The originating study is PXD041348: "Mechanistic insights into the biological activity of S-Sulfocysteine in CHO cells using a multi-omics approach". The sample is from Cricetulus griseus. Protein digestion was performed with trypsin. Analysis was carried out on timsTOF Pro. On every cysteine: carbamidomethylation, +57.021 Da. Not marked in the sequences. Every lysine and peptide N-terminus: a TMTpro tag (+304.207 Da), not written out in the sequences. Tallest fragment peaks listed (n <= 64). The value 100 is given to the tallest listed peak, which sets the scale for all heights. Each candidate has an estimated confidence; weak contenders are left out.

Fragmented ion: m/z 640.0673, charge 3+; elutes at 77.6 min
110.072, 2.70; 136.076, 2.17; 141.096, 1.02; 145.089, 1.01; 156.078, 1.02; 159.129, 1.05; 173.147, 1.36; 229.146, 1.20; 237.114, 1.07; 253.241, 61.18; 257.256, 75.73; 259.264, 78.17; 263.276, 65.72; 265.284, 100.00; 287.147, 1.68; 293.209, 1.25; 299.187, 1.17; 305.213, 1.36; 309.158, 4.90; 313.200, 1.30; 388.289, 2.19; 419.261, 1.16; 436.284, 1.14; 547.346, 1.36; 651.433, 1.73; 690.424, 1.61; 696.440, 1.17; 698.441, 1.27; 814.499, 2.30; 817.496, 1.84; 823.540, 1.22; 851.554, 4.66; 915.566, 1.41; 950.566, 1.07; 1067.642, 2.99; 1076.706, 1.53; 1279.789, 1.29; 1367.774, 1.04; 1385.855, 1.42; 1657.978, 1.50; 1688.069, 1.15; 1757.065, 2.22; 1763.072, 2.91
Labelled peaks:
- 136.076: immonium Y
- 305.213: whole tag
- 419.261: b1+
- 651.433: y3+
- 814.499: y4+
- 851.554: b2+
- 1067.642: y7+
Candidates, best first:
- NKPGVYTKV | 0.75